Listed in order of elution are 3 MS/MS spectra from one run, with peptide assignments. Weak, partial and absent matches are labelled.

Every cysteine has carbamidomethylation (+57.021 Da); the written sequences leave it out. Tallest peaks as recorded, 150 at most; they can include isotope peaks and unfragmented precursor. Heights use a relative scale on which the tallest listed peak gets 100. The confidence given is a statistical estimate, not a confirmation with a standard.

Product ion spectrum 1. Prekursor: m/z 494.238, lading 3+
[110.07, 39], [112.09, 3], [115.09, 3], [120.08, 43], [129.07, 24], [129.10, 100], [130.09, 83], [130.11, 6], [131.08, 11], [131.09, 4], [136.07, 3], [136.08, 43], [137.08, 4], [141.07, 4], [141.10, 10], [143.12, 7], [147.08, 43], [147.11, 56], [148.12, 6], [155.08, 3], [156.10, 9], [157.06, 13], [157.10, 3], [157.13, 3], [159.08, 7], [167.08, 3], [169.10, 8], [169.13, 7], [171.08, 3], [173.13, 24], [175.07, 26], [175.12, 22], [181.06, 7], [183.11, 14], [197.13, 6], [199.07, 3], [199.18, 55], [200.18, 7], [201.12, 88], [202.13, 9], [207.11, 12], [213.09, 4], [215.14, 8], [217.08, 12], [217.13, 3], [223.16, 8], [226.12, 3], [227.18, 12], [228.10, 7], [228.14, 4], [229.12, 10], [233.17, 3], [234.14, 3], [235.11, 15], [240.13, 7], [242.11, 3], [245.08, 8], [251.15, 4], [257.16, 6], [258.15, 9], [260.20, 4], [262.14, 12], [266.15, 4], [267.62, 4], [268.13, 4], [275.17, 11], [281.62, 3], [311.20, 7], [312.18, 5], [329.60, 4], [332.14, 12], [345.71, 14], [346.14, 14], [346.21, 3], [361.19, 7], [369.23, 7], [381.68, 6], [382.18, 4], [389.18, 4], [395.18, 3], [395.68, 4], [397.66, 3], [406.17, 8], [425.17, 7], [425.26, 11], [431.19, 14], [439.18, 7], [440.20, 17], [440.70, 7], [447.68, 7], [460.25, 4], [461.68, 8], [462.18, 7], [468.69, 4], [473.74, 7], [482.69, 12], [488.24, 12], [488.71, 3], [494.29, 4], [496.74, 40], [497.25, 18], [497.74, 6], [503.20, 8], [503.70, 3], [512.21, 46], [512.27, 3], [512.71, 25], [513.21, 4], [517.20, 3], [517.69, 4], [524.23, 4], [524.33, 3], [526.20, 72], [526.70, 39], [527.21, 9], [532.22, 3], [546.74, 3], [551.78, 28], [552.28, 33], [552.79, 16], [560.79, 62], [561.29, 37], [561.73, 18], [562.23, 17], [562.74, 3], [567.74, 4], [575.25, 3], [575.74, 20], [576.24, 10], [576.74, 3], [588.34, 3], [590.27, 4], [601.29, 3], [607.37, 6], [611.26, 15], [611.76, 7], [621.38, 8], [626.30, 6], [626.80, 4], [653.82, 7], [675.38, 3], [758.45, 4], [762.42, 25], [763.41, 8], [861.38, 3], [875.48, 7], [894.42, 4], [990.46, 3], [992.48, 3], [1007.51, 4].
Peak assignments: {"147.11": "y1", "260.20": "y2", "560.79": "y10^2+", "653.82": "y12^2+", "175.07": "b2", "129.10": "y1-H2O", "130.09": "y1-NH3", "551.78": "y10-H2O^2+", "157.06": "b2-H2O", "228.10": "b3-H2O", "147.08": "a2", "130.11": "y1-H2O iso1", "131.09": "y1-NH3 iso1", "148.12": "y1 iso1", "552.28": "y10-H2O^2+ iso1", "561.29": "y10^2+ iso1"}
Candidate peptides:
#1 SSADPALNQEVALK, carrying a calcium ion in place of two protons (+37.947 Da) at an undetermined site (confidence 0.15)
#2 DLDELSRYPEDK picked at isotope +1 (confidence 0.10)

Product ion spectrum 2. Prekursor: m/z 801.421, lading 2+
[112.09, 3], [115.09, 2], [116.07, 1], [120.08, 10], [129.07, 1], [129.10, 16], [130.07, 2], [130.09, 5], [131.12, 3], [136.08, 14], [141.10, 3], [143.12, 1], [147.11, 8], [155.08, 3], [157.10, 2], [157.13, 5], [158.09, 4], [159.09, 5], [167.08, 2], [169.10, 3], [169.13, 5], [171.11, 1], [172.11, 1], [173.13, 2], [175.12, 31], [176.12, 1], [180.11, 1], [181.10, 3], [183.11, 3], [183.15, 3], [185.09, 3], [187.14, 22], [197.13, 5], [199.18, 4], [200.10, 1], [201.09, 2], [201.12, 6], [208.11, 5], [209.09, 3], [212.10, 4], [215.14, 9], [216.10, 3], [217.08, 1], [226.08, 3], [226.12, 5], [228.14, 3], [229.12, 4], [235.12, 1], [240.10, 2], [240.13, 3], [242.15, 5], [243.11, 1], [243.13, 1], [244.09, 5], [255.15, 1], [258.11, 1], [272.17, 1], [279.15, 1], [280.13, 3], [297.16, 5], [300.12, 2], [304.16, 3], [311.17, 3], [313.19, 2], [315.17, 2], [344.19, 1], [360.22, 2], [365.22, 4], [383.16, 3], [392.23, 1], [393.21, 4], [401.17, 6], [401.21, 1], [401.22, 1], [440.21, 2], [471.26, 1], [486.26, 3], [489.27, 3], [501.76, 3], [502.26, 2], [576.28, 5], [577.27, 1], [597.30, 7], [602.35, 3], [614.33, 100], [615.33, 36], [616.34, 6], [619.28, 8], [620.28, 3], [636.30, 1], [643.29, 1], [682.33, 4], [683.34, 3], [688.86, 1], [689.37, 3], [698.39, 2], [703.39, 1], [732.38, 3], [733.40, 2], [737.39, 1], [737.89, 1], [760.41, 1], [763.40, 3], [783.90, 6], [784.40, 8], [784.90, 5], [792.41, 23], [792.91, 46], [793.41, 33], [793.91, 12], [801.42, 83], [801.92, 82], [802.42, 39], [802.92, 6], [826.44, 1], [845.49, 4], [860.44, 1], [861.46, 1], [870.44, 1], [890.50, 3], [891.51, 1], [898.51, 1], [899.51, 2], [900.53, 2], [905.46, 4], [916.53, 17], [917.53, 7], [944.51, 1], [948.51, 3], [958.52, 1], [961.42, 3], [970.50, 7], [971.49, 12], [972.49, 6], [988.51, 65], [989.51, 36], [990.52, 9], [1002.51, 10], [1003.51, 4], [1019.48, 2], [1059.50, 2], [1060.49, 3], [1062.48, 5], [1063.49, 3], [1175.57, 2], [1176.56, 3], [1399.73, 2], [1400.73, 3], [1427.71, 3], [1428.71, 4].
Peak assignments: {"175.12": "y1", "304.16": "y2", "614.33": "y5", "688.86": "y12^2+", "737.39": "y13^2+", "226.12": "b2", "297.16": "b3", "988.51": "b9", "1427.71": "b13", "158.09": "y1-NH3", "597.30": "y5-NH3", "1062.48": "y9-NH3", "1175.57": "y10-NH3", "208.11": "b2-H2O", "209.09": "b2-NH3", "279.15": "b3-H2O", "280.13": "b3-NH3", "392.23": "b4-H2O", "393.21": "b4-NH3", "970.50": "b9-H2O", "971.49": "b9-NH3", "1399.73": "a13", "792.41": "precursor-H2O^2+", "792.91": "precursor-NH3^2+", "801.42": "precursor^2+", "141.10": "internal-PA-CO", "169.10": "internal-PA", "169.13": "internal-PV-CO", "173.13": "internal-IS-CO", "183.11": "internal-IS-H2O", "197.13": "internal-PV", "201.12": "internal-IS", "216.10": "internal-SQ", "226.08": "internal-NE-H2O", "242.15": "internal-QL", "244.09": "internal-NE", "311.17": "internal-PVN", "440.21": "internal-PVNE", "112.09": "immonium R-NH3", "176.12": "y1 iso1", "615.33": "y5 iso1", "616.34": "y5 iso2", "737.89": "y13^2+ iso1", "793.41": "precursor-NH3^2+ iso1", "793.91": "precursor-NH3^2+ iso2", "801.92": "precursor^2+ iso1", "802.42": "precursor^2+ iso2", "802.92": "precursor^2+ iso3", "972.49": "b9-NH3 iso1", "989.51": "b9 iso1", "990.52": "b9 iso2", "1063.49": "y9-NH3 iso1", "1400.73": "a13 iso1", "1428.71": "b13 iso1"}
Candidate peptides:
#1 QPAIISQLDPVNER with a sodium ion in place of a proton (+21.982 Da); the site is not settled (confidence 0.40)

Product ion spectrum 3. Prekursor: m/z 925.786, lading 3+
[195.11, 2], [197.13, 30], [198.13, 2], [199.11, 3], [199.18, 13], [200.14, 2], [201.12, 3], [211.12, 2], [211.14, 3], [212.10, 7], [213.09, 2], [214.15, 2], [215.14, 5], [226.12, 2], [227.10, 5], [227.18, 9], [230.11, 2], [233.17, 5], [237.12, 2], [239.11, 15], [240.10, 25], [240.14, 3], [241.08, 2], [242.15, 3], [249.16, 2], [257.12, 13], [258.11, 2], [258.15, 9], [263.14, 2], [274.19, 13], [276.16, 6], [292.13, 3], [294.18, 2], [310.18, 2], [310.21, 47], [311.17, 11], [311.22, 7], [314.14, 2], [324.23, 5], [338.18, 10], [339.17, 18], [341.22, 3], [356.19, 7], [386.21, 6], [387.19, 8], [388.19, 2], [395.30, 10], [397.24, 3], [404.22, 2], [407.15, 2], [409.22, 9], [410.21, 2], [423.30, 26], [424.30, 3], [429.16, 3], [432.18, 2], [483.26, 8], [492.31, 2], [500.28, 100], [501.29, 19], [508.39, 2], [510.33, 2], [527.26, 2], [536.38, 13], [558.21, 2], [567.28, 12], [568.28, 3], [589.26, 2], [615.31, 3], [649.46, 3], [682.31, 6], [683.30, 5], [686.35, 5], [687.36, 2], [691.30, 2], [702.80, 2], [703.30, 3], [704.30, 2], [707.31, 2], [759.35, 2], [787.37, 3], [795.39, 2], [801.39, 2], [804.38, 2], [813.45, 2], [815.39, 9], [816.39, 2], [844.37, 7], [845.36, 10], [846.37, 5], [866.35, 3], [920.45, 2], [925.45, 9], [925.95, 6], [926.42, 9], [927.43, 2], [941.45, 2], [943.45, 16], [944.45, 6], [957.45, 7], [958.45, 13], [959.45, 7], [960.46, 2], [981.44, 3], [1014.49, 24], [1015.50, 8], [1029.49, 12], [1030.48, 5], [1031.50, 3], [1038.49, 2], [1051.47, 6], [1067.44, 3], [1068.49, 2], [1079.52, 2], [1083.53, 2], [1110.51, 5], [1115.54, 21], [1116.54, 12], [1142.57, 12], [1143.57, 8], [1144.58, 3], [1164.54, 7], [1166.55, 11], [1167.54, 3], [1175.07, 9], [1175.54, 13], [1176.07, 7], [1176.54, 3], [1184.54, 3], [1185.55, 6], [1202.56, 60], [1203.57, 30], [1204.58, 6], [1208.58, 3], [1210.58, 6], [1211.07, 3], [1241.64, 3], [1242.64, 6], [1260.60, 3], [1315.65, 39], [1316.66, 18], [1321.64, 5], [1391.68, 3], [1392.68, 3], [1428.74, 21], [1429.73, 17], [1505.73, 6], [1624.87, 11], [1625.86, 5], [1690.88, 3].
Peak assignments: {"276.16": "y2", "404.22": "y3", "567.28": "y4", "682.31": "y5", "845.36": "y6", "958.45": "y7", "1029.49": "y8", "1142.57": "y9", "1241.64": "y10", "1505.73": "y12", "1690.88": "y14", "1175.07": "y20^2+", "1210.58": "y21^2+", "257.12": "b2", "356.19": "b3", "258.15": "y2-H2O", "386.21": "y3-H2O", "387.19": "y3-NH3", "1166.55": "y20-NH3^2+", "1315.65": "y23-NH3^2+", "239.11": "b2-H2O", "240.10": "b2-NH3", "338.18": "b3-H2O", "339.17": "b3-NH3", "409.22": "b4-H2O", "410.21": "b4-NH3", "1067.44": "b10-H2O", "702.80": "b13-NH3^2+", "759.35": "b14-NH3^2+", "314.14": "internal-PTD", "407.15": "internal-DYQ", "429.16": "internal-PTDD", "703.30": "b13-NH3^2+ iso1", "959.45": "y7 iso1", "960.46": "y7 iso2", "1143.57": "y9 iso1", "1144.58": "y9 iso2", "1211.07": "y21^2+ iso1"}
Candidate peptides:
#1 QQVAPTDDETGKELVLALYDYQEK + a sodium ion in place of a proton (+21.982 Da) (site open) (confidence 0.90)

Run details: The sample material stems from Homo sapiens. The sample: material: in vitro kinase reaction (recombinant GST-HIF1a); treatment: kinase: PLK1 T210D (active). The digesting enzyme was trypsin. Fragmentation: HCD; instrument: Q Exactive.